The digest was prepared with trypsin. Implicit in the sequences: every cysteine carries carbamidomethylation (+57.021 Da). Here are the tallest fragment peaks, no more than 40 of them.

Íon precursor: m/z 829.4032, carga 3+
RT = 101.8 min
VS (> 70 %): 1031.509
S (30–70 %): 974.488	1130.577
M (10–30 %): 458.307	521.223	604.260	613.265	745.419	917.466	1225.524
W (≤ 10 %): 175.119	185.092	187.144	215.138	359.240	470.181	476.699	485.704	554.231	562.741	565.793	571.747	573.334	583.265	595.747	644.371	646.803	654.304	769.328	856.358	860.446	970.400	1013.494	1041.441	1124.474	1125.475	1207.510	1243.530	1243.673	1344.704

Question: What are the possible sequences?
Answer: {"M[+15.9949]SHNIADANATTIVGGGDTADVALR": "confident"}

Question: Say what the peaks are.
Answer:
175.119 y1
359.240 y3
458.307 y4
573.334 y5
644.371 y6
745.419 y7
860.446 y8
917.466 y9
974.488 y10
1031.509 y11
1130.577 y12
565.793 y12++
1344.704 y14
856.358 b8
970.400 b9
485.704 b9++
1041.441 b10
521.223 b10++
571.747 b11++
1243.530 b12
1013.494 y11-H2O
476.699 b9-H2O++
1124.474 b11-H2O
562.741 b11-H2O++
1225.524 b12-H2O
613.265 b12-H2O++
187.144 int. TI-CO
215.138 int. TI
1125.475 b11-H2O iso1

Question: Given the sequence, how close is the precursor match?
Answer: The error is +0.4 ppm relative to the theoretical m/z of 829.4028.

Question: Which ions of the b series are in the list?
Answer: b8, b9, b10, b11 and b12.